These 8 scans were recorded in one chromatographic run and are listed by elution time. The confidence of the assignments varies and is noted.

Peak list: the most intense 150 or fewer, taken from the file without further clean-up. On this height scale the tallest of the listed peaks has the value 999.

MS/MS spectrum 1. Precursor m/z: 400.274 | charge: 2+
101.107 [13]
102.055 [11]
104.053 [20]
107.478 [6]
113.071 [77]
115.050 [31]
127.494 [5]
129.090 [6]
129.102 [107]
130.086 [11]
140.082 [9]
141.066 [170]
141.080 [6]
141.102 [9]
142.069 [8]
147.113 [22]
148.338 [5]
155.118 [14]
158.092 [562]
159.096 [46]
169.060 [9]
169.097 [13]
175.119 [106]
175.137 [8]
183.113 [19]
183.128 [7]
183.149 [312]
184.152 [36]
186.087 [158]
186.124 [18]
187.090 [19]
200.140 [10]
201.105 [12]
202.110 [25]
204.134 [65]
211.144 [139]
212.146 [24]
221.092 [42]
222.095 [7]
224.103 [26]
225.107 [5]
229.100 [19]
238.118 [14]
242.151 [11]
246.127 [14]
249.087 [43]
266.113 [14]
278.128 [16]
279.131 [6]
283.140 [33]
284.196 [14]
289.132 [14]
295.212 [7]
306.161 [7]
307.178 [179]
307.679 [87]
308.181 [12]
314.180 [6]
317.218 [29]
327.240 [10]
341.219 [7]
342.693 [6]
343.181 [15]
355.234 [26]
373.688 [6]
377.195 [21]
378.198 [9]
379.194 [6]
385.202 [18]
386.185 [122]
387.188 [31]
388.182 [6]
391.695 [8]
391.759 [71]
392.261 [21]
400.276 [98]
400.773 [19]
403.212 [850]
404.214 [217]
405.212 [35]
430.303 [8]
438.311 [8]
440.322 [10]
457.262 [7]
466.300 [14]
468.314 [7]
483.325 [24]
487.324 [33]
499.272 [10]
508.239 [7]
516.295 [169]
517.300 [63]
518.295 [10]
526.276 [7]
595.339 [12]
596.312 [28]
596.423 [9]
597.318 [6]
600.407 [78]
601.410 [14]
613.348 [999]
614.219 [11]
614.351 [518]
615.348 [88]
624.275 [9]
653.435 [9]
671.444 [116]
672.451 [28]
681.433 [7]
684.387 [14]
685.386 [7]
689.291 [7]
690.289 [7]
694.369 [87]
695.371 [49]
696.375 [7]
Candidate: KLALGLGK
Match probability: 70%
Other candidates: KALLGLGK 5%; none of these 25%
Fragment ions (best match): 101.107 (a1); 129.102 (y1-H2O); 130.086 (y1-NH3); 147.113 (y1); 186.124 (y2-H2O); 204.134 (y2); 295.212 (b3-H2O); 317.218 (y3); 391.759 (precursor-NH3^2); 392.261 (precursor-NH3^2 13C); 400.276 (precursor^2); 400.773 (precursor^2 13C); 466.300 (b5-NH3); 483.325 (b5); 487.324 (y5); 653.435 (b7); 671.444 (y7); 672.451 (y7 13C)

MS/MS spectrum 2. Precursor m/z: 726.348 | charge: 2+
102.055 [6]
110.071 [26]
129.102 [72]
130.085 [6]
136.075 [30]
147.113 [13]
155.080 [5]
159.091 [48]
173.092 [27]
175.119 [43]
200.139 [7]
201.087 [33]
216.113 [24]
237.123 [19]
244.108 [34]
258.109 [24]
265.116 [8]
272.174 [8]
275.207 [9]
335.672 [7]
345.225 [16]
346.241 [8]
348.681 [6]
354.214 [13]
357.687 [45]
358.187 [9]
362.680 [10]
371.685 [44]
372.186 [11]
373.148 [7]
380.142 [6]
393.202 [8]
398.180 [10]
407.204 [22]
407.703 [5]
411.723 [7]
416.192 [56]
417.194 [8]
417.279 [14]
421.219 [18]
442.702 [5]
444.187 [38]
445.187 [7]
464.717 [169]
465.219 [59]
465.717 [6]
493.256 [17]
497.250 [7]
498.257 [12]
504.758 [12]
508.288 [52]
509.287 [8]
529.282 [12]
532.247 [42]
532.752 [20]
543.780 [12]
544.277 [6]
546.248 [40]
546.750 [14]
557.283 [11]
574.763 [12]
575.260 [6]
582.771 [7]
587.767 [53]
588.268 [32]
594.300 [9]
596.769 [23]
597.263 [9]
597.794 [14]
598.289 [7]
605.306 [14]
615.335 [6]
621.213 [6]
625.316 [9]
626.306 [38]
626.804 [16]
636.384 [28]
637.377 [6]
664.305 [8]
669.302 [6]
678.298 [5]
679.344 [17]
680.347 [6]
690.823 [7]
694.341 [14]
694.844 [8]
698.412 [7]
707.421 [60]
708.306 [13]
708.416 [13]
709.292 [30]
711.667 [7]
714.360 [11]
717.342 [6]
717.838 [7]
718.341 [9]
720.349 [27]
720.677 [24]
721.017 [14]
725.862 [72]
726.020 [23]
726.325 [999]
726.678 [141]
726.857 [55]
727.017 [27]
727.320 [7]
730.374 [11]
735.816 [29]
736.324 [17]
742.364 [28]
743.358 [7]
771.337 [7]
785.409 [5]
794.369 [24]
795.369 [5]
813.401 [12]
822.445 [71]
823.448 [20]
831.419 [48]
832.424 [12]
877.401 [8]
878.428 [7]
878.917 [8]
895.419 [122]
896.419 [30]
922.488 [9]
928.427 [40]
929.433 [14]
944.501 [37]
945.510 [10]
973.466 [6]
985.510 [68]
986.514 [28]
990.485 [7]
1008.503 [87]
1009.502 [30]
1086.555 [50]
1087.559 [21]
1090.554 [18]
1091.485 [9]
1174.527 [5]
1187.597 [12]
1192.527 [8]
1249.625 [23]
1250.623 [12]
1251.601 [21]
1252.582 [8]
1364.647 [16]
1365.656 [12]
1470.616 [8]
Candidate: AEGWITDM(ox)DAAKK
Match probability: 99%
Fragment ions: 102.055 (immonium E); 129.102 (y1-H2O); 130.085 (y1-NH3); 147.113 (y1); 159.091 (immonium W); 173.092 (a2); 201.087 (b2); 258.109 (b3); 275.207 (y2); 346.241 (y3); 373.148 (int(EGW)); 416.192 (a4); 417.194 (a4 13C); 417.279 (y4); 444.187 (b4); 445.187 (b4 13C); 504.758 (y9^2); 597.794 (y10^2); 626.306 (y11^2); 626.804 (y11^2 13C); 679.344 (y6); 680.347 (y6 13C); 690.823 (y12^2); 694.341 (precursor-CH4SO^2); 694.844 (precursor-CH4SO^2 13C); 717.342 (precursor-H2O^2); 717.838 (precursor-NH3^2); 718.341 (precursor-NH3^2 13C); 730.374 (y7-CH4SO); 794.369 (y7); 795.369 (y7 13C); 831.419 (y8-CH4SO); 832.424 (y8-CH4SO 13C); 877.401 (y8-H2O); 895.419 (y8); 896.419 (y8 13C); 944.501 (y9-CH4SO); 945.510 (y9-CH4SO 13C); 990.485 (y9-H2O); 1008.503 (y9); 1009.502 (y9 13C); 1187.597 (y11-CH4SO); 1251.601 (y11)

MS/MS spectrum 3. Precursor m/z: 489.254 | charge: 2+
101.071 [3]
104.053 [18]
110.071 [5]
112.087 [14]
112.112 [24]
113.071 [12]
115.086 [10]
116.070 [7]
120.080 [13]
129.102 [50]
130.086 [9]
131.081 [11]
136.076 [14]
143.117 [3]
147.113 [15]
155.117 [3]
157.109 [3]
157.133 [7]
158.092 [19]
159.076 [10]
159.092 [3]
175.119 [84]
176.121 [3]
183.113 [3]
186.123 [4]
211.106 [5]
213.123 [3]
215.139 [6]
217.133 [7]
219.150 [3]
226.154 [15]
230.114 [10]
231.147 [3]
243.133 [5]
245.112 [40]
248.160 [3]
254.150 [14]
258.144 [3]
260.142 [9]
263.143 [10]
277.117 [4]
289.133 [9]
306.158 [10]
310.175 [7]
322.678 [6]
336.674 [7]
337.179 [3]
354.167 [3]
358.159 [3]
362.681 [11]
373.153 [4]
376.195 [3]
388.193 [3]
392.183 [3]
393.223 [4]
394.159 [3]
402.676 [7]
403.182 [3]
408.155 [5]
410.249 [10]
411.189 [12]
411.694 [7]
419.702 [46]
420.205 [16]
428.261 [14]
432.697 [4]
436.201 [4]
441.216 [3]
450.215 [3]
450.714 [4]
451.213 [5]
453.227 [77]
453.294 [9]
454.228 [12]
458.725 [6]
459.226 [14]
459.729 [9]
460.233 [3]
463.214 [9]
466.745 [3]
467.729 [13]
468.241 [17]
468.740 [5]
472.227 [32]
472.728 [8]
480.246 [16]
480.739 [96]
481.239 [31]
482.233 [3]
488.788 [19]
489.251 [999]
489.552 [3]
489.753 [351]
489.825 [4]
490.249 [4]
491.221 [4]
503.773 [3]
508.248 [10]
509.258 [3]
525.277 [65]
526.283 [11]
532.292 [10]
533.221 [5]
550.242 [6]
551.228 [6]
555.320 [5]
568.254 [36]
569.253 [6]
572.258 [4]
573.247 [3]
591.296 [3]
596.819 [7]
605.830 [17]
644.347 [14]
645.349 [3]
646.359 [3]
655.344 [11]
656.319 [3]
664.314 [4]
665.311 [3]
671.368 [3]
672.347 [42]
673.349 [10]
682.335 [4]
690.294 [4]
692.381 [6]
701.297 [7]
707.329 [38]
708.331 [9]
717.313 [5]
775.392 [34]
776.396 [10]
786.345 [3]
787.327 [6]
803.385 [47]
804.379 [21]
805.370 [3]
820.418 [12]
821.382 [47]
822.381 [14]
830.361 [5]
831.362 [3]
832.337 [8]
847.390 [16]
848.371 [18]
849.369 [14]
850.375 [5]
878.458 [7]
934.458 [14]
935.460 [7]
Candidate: (+26)-LNRDFMR
Match probability: 90%
Fragment ions: 104.053 (immonium M); 112.087 (immonium R-NH3); 112.112 (a1); 120.080 (immonium F); 157.109 (y1-H2O); 158.092 (y1-NH3); 175.119 (y1); 176.121 (y1 13C); 226.154 (a2); 254.150 (b2); 263.143 (b4^2); 289.133 (y2-NH3); 306.158 (y2); 336.674 (b5^2); 337.179 (b5^2 13C); 354.167 (y5-NH3^2); 362.681 (y5^2); 393.223 (b3-NH3); 410.249 (b3); 411.189 (y6-NH3^2); 411.694 (y6-NH3^2 13C); 419.702 (y6^2); 420.205 (y6^2 13C); 436.201 (y3-NH3); 453.227 (y3); 454.228 (y3 13C); 480.246 (precursor-H2O^2); 480.739 (precursor-NH3^2); 481.239 (precursor-NH3^2 13C); 489.251 (precursor^2); 489.753 (precursor^2 13C); 508.248 (b4-NH3); 525.277 (b4); 526.283 (b4 13C); 550.242 (y4-H2O); 551.228 (y4-NH3); 568.254 (y4); 569.253 (y4 13C); 644.347 (a5); 645.349 (a5 13C); 672.347 (b5); 673.349 (b5 13C); 707.329 (y5-NH3); 708.331 (y5-NH3 13C); 775.392 (a6); 776.396 (a6 13C); 803.385 (b6)

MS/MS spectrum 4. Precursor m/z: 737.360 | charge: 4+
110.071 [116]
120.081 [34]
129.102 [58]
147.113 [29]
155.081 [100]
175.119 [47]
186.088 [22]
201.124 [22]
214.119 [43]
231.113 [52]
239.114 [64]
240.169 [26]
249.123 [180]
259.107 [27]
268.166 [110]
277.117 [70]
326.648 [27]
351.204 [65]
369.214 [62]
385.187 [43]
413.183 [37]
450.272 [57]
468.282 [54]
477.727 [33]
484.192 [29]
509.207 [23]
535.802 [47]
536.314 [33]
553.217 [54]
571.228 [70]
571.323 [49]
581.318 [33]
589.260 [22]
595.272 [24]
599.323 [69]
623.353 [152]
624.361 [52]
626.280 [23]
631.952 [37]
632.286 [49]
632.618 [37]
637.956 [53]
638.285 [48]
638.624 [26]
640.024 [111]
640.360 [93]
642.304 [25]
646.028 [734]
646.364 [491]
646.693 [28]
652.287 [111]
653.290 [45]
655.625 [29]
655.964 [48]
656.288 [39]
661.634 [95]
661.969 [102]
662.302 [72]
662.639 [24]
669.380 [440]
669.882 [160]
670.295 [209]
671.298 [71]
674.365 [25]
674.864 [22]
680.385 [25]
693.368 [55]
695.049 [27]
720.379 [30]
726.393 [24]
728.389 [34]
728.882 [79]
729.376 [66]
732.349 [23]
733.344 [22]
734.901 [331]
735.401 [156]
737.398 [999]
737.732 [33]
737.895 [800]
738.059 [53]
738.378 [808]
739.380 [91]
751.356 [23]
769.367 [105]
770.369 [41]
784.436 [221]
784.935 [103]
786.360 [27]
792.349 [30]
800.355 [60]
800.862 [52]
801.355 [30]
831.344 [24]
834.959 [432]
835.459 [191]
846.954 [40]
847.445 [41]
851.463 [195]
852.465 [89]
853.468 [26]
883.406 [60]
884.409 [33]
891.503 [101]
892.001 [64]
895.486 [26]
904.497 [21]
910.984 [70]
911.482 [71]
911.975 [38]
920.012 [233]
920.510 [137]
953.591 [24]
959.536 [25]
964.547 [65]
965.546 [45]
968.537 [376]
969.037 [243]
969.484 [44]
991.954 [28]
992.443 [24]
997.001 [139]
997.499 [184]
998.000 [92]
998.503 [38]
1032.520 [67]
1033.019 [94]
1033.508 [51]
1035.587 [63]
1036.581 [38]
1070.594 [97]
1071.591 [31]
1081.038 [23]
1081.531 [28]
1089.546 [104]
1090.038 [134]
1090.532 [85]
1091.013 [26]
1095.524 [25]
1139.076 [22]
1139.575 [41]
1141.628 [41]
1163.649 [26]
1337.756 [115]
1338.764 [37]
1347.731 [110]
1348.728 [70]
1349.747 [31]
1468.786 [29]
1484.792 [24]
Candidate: HTC(pam)ASVVNAGDGAHAHPSQALLDSFTIR
Match probability: 70%
Other candidates: none of these 30%
Fragment ions: 110.071 (immonium H); 120.081 (immonium F); 175.119 (y1); 239.114 (b2); 277.117 (b5-H2O^2); 326.648 (b6-H2O^2); 385.187 (b7^2); 477.727 (b9^2); 484.192 (b4); 536.314 (y4); 553.217 (b5-H2O); 571.228 (b5); 595.272 (b18^3); 623.353 (y5); 624.361 (y5 13C); 637.956 (b19^3); 638.285 (b19^3 13C); 638.624 (b19^3 13C2); 642.304 (a6); 652.287 (b6-H2O); 653.290 (b6-H2O 13C); 661.634 (b20^3); 661.969 (b20^3 13C); 662.302 (b20^3 13C2); 662.639 (b20^3 13C3); 670.295 (b6); 671.298 (b6 13C); 674.365 (y12^2); 674.864 (y12^2 13C); 720.379 (y6-H2O); 751.356 (b7-H2O); 769.367 (b7); 770.369 (b7 13C); 800.355 (b16^2); 800.862 (b16^2 13C); 846.954 (y15^2); 851.463 (y7); 852.465 (y7 13C); 853.468 (y7 13C2); 883.406 (b8); 884.409 (b8 13C); 910.984 (y17^2); 911.482 (y17^2 13C); 964.547 (y8); 965.546 (y8 13C); 991.954 (b20^2); 997.001 (y19^2); 997.499 (y19^2 13C); 998.000 (y19^2 13C2); 998.503 (y19^2 13C3); 1032.520 (y20^2); 1033.019 (y20^2 13C); 1035.587 (y9); 1036.581 (y9 13C); 1081.038 (y21-NH3^2); 1081.531 (y21-NH3^2 13C); 1089.546 (y21^2); 1090.038 (y21^2 13C); 1090.532 (y21^2 13C2); 1139.076 (y22^2); 1139.575 (y22^2 13C); 1163.649 (y10); 1347.731 (y12); 1348.728 (y12 13C); 1484.792 (y13)

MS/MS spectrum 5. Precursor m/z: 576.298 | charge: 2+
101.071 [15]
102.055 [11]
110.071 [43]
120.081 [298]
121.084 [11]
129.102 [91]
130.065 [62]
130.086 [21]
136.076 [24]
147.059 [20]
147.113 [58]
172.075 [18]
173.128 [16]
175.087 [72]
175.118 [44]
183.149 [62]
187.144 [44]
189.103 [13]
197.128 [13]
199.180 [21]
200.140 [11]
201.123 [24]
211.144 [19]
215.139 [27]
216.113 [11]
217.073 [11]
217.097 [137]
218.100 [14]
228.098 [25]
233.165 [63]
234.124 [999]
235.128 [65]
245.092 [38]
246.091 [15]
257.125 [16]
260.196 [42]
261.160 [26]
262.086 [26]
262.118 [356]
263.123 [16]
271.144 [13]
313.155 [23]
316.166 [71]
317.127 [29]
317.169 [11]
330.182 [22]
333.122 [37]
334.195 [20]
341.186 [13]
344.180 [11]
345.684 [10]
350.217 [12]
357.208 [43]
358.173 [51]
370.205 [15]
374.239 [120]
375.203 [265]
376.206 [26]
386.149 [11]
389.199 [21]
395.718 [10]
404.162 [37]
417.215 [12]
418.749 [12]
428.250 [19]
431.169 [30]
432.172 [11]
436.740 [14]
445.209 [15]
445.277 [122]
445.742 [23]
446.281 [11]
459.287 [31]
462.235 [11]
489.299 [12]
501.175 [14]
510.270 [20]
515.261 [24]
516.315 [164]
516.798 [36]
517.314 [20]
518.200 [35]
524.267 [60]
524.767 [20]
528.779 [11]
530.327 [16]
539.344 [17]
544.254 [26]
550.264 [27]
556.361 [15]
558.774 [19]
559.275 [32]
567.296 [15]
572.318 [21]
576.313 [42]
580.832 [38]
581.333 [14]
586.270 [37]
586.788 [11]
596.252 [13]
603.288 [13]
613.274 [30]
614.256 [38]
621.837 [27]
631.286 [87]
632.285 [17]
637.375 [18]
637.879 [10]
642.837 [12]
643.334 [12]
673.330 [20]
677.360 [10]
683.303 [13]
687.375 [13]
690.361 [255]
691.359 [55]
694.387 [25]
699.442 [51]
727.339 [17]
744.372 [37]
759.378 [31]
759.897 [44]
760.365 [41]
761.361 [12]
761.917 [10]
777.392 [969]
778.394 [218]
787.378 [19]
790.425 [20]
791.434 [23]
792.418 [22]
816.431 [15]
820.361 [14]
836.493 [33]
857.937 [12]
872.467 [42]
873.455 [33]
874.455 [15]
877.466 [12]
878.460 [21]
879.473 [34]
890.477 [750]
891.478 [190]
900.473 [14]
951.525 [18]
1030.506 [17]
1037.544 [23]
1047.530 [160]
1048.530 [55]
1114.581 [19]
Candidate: NFLSC(pam)AANLK
Match probability: 90%
Fragment ions: 120.081 (immonium F); 121.084 (immonium F 13C); 129.102 (y1-H2O); 130.086 (y1-NH3); 147.113 (y1); 173.128 (int(LS-CO)); 201.123 (int(LS)); 233.165 (int(FL-CO)); 234.124 (a2); 235.128 (a2 13C); 245.092 (b2-NH3); 246.091 (int(C(pam)A)); 257.125 (int(AAN)); 260.196 (y2); 261.160 (int(FL)); 262.086 (int(SC(pam))); 262.118 (b2); 263.123 (b2 13C); 317.127 (int(C(pam)AA)); 333.122 (int(SC(pam)A)); 345.684 (y6^2); 358.173 (b3-NH3); 370.205 (int(AANL)); 374.239 (y3); 375.203 (b3); 376.206 (b3 13C); 389.199 (y7^2); 404.162 (int(SC(pam)AA)); 428.250 (y4-NH3); 431.169 (int(C(pam)AAN)); 432.172 (int(C(pam)AAN) 13C); 436.740 (y8-H2O^2); 445.209 (b4-NH3); 445.277 (y4); 445.742 (y8^2); 446.281 (y4 13C); 462.235 (b4); 510.270 (y9-H2O^2); 516.315 (y5); 517.314 (y5 13C); 567.296 (precursor-H2O^2); 673.330 (y6-NH3); 690.361 (y6); 691.359 (y6 13C); 759.378 (y7-H2O); 760.365 (y7-NH3); 777.392 (y7); 778.394 (y7 13C); 872.467 (y8-H2O); 873.455 (y8-NH3); 874.455 (y8-NH3 13C); 890.477 (y8); 891.478 (y8 13C); 1037.544 (y9)

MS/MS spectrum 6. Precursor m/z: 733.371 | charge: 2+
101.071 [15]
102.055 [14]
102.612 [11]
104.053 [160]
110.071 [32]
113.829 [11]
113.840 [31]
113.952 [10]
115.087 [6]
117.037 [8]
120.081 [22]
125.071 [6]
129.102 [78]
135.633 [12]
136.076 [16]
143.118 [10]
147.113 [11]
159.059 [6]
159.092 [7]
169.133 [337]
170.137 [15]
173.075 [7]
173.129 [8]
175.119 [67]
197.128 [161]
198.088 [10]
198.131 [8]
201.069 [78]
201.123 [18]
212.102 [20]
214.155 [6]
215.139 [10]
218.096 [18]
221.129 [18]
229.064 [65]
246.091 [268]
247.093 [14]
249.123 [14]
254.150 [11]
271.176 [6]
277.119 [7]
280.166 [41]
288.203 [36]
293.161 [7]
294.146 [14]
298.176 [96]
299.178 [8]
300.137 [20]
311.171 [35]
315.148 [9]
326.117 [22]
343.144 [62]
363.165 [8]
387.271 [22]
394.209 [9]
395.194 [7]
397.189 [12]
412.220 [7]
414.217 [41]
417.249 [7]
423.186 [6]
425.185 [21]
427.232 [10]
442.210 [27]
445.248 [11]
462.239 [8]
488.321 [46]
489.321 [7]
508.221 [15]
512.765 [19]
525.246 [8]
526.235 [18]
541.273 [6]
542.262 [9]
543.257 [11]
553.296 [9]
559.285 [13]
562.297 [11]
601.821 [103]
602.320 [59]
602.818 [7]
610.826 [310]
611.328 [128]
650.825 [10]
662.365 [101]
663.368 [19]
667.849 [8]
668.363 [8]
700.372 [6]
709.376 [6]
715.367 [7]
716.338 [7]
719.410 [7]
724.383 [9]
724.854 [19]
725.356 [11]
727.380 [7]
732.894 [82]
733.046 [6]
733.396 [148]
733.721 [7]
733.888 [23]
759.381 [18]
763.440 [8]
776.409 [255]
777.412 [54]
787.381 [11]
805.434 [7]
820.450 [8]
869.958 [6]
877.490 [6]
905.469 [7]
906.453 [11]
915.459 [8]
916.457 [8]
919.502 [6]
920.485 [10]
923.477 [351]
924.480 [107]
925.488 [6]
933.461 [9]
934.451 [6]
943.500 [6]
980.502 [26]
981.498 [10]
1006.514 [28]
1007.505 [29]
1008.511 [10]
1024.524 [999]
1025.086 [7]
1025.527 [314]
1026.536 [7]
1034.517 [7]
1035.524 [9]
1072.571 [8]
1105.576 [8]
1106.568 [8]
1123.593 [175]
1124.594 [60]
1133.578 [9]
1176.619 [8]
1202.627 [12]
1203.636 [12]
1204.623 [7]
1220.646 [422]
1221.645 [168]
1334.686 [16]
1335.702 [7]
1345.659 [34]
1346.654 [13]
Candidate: MNPVTFNC(pam)TVLR
Match probability: 90%
Fragment ions: 104.053 (immonium M); 120.081 (immonium F); 169.133 (int(PV-CO)); 170.137 (int(PV-CO) 13C); 173.129 (int(VT-CO)); 175.119 (y1); 197.128 (int(PV)); 198.131 (int(PV) 13C); 201.123 (int(VT)); 212.102 (int(NP)); 218.096 (a2); 221.129 (int(TF-CO)); 229.064 (b2-NH3); 246.091 (b2); 247.093 (b2 13C); 249.123 (int(TF)); 271.176 (y2-NH3); 280.166 (int(PVT-H2O)); 288.203 (y2); 298.176 (int(PVT)); 299.178 (int(PVT) 13C); 311.171 (int(NPV)); 315.148 (a3); 326.117 (b3-NH3); 343.144 (b3); 363.165 (int(TFN)); 387.271 (y3); 412.220 (int(NPVT)); 414.217 (a4); 425.185 (b4-NH3); 442.210 (b4); 445.248 (int(PVTF)); 462.239 (y7^2); 488.321 (y4); 489.321 (y4 13C); 512.765 (y8^2); 525.246 (b5-H2O); 526.235 (b5-NH3); 543.257 (b5); 553.296 (y9-H2O^2); 559.285 (int(PVTFN)); 562.297 (y9^2); 601.821 (y10-H2O^2); 602.320 (y10-H2O^2 13C); 602.818 (y10-H2O^2 13C2); 610.826 (y10^2); 611.328 (y10^2 13C); 662.365 (y5); 663.368 (y5 13C); 667.849 (y11^2); 724.854 (precursor-NH3^2); 725.356 (precursor-NH3^2 13C); 759.381 (y6-NH3); 776.409 (y6); 777.412 (y6 13C); 905.469 (y7-H2O); 906.453 (y7-NH3); 923.477 (y7); 924.480 (y7 13C); 925.488 (y7 13C2); 1006.514 (y8-H2O); 1007.505 (y8-NH3); 1008.511 (y8-NH3 13C); 1024.524 (y8); 1025.527 (y8 13C); 1026.536 (y8 13C2); 1105.576 (y9-H2O); 1123.593 (y9); 1124.594 (y9 13C); 1202.627 (y10-H2O); 1203.636 (y10-H2O 13C); 1220.646 (y10); 1221.645 (y10 13C); 1334.686 (y11)

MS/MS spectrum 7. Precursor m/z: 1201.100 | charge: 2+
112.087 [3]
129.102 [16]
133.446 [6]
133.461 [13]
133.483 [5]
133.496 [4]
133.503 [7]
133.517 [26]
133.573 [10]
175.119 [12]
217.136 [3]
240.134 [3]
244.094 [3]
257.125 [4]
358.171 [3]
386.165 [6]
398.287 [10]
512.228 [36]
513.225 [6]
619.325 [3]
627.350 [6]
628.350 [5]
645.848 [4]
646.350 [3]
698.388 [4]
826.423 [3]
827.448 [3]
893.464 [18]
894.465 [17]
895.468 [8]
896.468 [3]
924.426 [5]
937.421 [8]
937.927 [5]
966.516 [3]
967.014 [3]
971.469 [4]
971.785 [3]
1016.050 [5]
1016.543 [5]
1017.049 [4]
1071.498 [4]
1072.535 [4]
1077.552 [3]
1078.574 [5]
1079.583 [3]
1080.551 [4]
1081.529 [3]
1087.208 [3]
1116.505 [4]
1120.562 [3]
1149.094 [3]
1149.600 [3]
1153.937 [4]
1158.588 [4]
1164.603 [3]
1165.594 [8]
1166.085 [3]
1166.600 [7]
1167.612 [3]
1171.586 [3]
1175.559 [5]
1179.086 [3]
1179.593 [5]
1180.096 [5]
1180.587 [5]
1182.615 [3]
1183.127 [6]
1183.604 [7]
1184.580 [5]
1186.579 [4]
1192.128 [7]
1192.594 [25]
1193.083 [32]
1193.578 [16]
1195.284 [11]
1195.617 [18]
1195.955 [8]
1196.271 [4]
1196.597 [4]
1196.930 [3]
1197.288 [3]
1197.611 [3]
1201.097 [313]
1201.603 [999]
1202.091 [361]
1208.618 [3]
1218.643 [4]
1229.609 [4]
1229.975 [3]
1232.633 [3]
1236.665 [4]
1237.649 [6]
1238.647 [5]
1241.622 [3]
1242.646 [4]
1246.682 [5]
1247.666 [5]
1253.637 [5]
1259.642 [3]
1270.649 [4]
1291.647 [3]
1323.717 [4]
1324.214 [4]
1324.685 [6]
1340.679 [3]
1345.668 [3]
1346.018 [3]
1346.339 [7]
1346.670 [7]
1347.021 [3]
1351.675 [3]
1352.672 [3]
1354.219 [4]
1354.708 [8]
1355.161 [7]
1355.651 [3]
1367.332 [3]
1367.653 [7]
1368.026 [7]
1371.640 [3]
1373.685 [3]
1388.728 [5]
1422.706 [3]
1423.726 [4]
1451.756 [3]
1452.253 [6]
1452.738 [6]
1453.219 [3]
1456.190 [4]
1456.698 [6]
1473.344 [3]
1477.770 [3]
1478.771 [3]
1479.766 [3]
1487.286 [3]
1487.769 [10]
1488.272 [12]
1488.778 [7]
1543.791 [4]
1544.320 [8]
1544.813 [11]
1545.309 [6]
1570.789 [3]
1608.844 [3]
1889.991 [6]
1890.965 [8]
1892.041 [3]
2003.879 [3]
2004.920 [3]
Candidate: IKRPSYVWWNFPVTDYC(pam)R
Match probability: 35%
Other candidates: none of these 65%
Fragment ions: 112.087 (immonium R-NH3); 175.119 (y1); 398.287 (b3); 512.228 (y3); 924.426 (y7); 1071.498 (y8); 1192.594 (precursor-NH3^2); 1201.097 (precursor^2); 1371.640 (y10); 1477.770 (b11); 1478.771 (b11 13C); 1479.766 (b11 13C2); 1889.991 (b15); 2003.879 (y15)

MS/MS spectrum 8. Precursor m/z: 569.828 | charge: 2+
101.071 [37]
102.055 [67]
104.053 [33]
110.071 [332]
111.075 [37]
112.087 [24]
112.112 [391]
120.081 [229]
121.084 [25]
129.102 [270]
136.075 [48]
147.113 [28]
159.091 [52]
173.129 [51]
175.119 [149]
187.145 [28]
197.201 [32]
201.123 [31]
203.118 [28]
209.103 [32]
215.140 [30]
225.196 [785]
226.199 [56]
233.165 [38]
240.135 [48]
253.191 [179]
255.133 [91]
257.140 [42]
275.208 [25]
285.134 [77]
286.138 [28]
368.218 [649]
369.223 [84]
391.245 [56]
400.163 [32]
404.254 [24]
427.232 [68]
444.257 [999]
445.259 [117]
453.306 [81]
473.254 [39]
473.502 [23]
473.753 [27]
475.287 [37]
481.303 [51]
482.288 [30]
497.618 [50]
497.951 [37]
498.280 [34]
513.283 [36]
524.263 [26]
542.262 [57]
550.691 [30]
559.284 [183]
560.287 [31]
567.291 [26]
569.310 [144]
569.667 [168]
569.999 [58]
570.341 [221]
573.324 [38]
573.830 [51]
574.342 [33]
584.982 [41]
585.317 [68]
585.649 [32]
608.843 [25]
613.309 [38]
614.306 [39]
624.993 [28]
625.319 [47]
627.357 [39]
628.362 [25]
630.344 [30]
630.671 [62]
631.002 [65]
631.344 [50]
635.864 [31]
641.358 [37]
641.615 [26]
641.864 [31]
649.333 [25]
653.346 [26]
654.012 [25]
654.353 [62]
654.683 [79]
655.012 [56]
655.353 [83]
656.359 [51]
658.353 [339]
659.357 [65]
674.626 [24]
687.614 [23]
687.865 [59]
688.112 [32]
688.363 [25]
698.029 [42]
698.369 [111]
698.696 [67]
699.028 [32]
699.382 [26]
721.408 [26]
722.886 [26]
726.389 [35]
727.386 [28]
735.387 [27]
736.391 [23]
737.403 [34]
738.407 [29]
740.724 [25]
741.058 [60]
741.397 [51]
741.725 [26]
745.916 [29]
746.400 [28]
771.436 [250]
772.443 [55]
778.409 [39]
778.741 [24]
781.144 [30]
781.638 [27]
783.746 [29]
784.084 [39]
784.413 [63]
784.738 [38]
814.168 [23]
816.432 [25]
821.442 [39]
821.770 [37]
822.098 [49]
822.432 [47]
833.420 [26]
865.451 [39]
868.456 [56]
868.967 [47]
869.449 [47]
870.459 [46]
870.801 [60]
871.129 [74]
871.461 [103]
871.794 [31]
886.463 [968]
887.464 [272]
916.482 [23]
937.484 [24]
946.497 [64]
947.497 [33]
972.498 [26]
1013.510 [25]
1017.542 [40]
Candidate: (+26)-LLDIVDPTAR
Match probability: 80%
Other candidates: none of these 20%
Fragment ions: 112.087 (immonium R-NH3); 112.112 (a1); 175.119 (y1); 225.196 (a2); 226.199 (a2 13C); 253.191 (b2); 368.218 (b3); 369.223 (b3 13C); 427.232 (y4-NH3); 444.257 (y4); 445.259 (y4 13C); 453.306 (a4); 481.303 (b4); 542.262 (y5-NH3); 559.284 (y5); 560.287 (y5 13C); 658.353 (y6); 659.357 (y6 13C); 771.436 (y7); 772.443 (y7 13C); 868.456 (y8-H2O); 886.463 (y8); 887.464 (y8 13C)

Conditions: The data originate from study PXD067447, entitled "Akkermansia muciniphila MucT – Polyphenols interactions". Sample source (organism): Akkermansia muciniphila ATCC BAA-835. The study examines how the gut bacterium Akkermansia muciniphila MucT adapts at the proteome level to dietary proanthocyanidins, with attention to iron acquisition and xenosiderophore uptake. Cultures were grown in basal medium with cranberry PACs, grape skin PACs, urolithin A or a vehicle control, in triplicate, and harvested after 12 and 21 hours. Conditions of this sample: strain: MucT (ATCC BAA-835); material: cells; medium: basal medium; treatment: vehicle control; time: 21 h. For digestion, trypsin was used. The fragmentation method was HCD, and the measurements were made on Orbitrap Exploris 480.